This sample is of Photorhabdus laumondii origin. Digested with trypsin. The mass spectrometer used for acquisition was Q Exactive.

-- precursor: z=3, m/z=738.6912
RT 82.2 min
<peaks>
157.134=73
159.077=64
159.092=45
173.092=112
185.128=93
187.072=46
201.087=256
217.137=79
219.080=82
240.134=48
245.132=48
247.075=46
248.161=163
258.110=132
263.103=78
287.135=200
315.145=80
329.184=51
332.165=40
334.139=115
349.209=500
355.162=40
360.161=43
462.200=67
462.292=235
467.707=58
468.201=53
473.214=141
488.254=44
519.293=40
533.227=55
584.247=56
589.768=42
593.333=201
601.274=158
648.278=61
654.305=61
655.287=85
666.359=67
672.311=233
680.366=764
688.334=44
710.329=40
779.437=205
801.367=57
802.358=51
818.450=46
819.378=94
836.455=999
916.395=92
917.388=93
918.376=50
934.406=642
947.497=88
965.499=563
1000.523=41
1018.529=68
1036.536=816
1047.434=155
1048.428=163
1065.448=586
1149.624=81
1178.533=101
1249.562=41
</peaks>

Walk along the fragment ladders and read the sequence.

The 3+ precursor ion, m/z 738.6912, has neutral mass 2213.052 Da.

From a start of water plus a proton (19.018), the y ions read from the C-terminal end:
y2 248.161: +229.143 = tentatively K + T, order unknown
y3 349.209: +101.048 = T
y4 462.292: +113.083 = L/I
y5 593.333: +131.041 = M
y6 680.366: +87.033 = S
y7 779.437: +99.071 = V
y8 836.455: +57.018 = G
y9 965.499: +129.044 = E
y10 1036.536: +71.037 = A
y11 1149.624: +113.088 = L/I
Last y ion to whole peptide (MH+): 1064.44 = an unassigned stretch

b series, read from the N-terminus, beginning at a proton (1.007):
b2 159.077: +158.070 = tentatively A + S, or G + T, order unknown
b3 287.135: +128.058 = Q
b4 473.214: +186.079 = W
b5 601.274: +128.060 = Q
b6 672.311: +71.037 = A
b7 819.378: +147.067 = F
b8 934.406: +115.028 = D
b9 1065.448: +131.042 = M
b10 1178.533: +113.085 = L/I
b11 1249.562: +71.029 = A

From these steps alone: <158.070>QWQAFDMLAEGVSMLT<229.143>. L is written for L/I.

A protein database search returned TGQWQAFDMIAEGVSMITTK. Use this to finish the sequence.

TG accounts for the 158.070 gap (calc. 158.069).
TK accounts for the 229.143 gap (calc. 229.143).
Its calculated mass is 2213.050 Da, and the precursor gives 2213.052.

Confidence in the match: 0.99
Annotated peaks: internal-IA-CO = 157.134 | b2+ = 159.077 | immonium W = 159.092 | internal-AE-CO = 173.092 | internal-IA = 185.128 | internal-EG = 187.072 | internal-AE = 201.087 | internal-MI-CO = 217.137 | internal-SM = 219.080 | internal-MI = 245.132 | internal-DM = 247.075 | y2+ = 248.161 | internal-AEG = 258.110 | internal-FD = 263.103 | b3+ = 287.135 | internal-QW = 315.145 | internal-SMI = 332.165 | internal-AFD = 334.139 | y3+ = 349.209 | internal-DMI = 360.161 | internal-QAFD = 462.200 | y4+ = 462.292 | b4+ = 473.214 | b5-NH3+ = 584.247 | y5+ = 593.333 | b5+ = 601.274 | b6-H2O+ = 654.305 | b6-NH3+ = 655.287 | b6+ = 672.311 | y6+ = 680.366 | y7+ = 779.437 | b7-H2O+ = 801.367 | b7-NH3+ = 802.358 | y8-H2O+ = 818.450 | b7+ = 819.378 | y8+ = 836.455 | b8-H2O+ = 916.395 | b8-NH3+ = 917.388 | b8-NH3+ iso1 = 918.376 | b8+ = 934.406 | y9+ = 965.499 | y10-H2O+ = 1018.529 | y10+ = 1036.536 | b9-H2O+ = 1047.434 | b9-NH3+ = 1048.428 | b9+ = 1065.448 | y11+ = 1149.624 | b10+ = 1178.533 | b11+ = 1249.562